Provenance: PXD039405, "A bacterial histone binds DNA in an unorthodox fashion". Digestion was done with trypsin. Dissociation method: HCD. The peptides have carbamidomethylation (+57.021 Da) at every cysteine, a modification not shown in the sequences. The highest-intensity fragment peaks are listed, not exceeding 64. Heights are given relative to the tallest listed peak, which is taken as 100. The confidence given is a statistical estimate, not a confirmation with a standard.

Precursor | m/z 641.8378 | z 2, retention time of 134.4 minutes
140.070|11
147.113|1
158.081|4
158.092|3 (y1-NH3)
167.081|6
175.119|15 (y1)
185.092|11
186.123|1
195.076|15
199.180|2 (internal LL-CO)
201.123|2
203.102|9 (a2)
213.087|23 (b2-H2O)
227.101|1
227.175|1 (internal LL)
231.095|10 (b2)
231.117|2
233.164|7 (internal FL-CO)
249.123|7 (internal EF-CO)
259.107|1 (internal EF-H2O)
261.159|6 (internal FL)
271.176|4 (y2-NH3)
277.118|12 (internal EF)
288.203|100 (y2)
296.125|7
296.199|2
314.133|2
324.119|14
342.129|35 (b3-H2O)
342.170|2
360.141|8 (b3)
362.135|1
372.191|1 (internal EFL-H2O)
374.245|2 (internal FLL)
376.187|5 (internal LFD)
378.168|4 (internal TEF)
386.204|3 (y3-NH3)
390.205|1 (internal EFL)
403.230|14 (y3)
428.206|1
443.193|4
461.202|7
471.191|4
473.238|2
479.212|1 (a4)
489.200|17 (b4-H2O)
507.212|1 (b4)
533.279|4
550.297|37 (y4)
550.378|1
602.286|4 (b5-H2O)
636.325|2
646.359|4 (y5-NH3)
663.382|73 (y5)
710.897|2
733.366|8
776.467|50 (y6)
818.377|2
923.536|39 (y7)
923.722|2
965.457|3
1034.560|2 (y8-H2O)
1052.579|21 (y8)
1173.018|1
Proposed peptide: ETEFLLFDLR
Match probability: 0.99
Modified residues: none | Chemical formula: C60H91N13O18 | Calculated monoisotopic mass: 1281.6605 Da | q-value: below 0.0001 | Protein: Quercetin 2,3-dioxygenase (B9G79_03240, A0A1Z3N5B5) | Residues: 223-232 | Order not fixed by the main ion series: E1-T2